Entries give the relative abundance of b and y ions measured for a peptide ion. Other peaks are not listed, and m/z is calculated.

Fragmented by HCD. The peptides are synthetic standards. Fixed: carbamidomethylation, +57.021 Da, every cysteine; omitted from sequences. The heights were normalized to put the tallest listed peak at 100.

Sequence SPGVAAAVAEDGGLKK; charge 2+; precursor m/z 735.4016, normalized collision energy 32
	147.11|12 y1
	185.09|18 b2
	242.11|60 b3
	275.21|8 y2
	341.18|41 b4
	388.29|3 y3
	412.22|28 b5
	445.31|5 y4
	483.26|23 b6
	502.33|42 y5
	554.29|18 b7
	617.36|35 y6
	643.36|6 y14²⁺
	653.36|14 b8
	691.89|17 y15²⁺
	724.40|5 b9
	746.40|16 y7
	817.44|49 y8
	853.44|4 b10
	916.51|40 y9
	968.47|5 b11
	987.55|50 y10
	1058.58|61 y11
	1129.62|100 y12
	1195.60|2 b14
	1228.69|6 y13
	1285.71|18 y14

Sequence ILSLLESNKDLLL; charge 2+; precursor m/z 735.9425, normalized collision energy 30
	132.10|17 y1
	227.18|83 b2
	245.19|50 y2
	314.21|66 b3
	427.29|34 b4
	540.38|8 b5
	557.31|34 b10²⁺
	601.39|11 y5
	613.85|6 b11²⁺
	715.43|8 y6
	756.45|3 b7
	802.47|23 y7
	931.51|35 y8
	998.59|5 b9
	1044.59|29 y9
	1113.61|94 b10
	1157.68|7 y10
	1226.70|100 b11
	1244.71|34 y11
	1339.78|8 b12
	1357.79|4 y12

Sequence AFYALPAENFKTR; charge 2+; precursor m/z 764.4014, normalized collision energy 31
	175.12|9 y1
	219.11|12 b2
	382.18|38 b3
	453.21|24 b4
	481.76|16 y8²⁺
	538.30|10 y9²⁺
	566.30|3 b5
	655.35|2 y11²⁺
	665.37|4 y5
	794.42|3 y6
	865.45|4 y7
	962.51|100 y8
	1075.59|11 y9
	1124.54|1 b10
	1146.63|7 y10
	1309.69|4 y11

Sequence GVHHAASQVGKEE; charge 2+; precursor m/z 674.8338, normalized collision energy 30
	294.16|71 b3
	405.20|20 y3
	462.22|62 y4
	502.25|31 b5
	528.26|17 y10²⁺
	536.79|26 b11²⁺
	573.29|20 b6
	596.79|81 y11²⁺
	601.31|100 b12²⁺
	788.38|39 b8
	847.42|19 y8
	887.45|73 b9
	918.45|37 y9
	944.47|49 b10
	1055.51|54 y10
	1072.56|19 b11

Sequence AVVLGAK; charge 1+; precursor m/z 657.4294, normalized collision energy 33
	147.11|37 y1
	171.11|47 b2
	218.15|24 y2
	270.18|100 b3
	275.17|78 y3
	383.27|9 b4
	388.26|91 y4
	440.29|17 b5
	487.32|47 y5
	511.32|9 b6
	586.39|4 y6

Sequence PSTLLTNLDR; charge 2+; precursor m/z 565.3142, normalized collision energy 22
	175.12|12 y1
	185.09|33 b2
	286.14|21 b3
	290.15|6 y2
	399.22|40 b4
	403.23|4 y3
	473.27|6 y8²⁺
	512.31|38 b5
	516.79|1 y9²⁺
	517.27|21 y4
	613.36|8 b6
	618.32|100 y5
	731.40|89 y6
	840.48|2 b8
	844.49|35 y7
	945.54|59 y8
	955.51|10 b9
	1032.57|41 y9

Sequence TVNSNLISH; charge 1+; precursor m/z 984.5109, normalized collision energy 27
	156.08|29 y1
	201.12|8 b2
	243.11|63 y2
	315.17|21 b3
	356.19|56 y3
	402.20|8 b4
	469.28|27 y4
	516.24|32 b5
	583.32|20 y5
	629.33|100 b6
	670.35|25 y6
	742.41|33 b7
	784.39|43 y7
	829.44|12 b8

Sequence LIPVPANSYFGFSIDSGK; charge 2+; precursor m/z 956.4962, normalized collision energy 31
	147.11|15 y1
	204.13|5 y2
	227.18|27 b2
	291.17|15 y3
	324.23|19 b3
	406.19|8 y4
	519.28|6 y5
	606.31|15 y6
	745.35|100 y14²⁺
	753.38|10 y7
	794.89|5 y15²⁺
	810.40|32 y8
	843.41|10 y16²⁺
	957.47|40 y9
	1120.53|19 y10
	1207.56|14 y11
	1321.61|25 y12
	1392.64|11 y13
	1489.70|79 y14
	1685.82|11 y16

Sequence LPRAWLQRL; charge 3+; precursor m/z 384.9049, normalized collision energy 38
	132.10|12 y1
	288.20|18 y2
	312.68|3 b5²⁺
	367.25|12 b3
	416.26|85 y3
	438.28|6 b4
	471.79|12 y7²⁺
	520.31|100 y8²⁺
	529.35|44 y4
	624.36|56 b5
	715.42|26 y5
	786.46|50 y6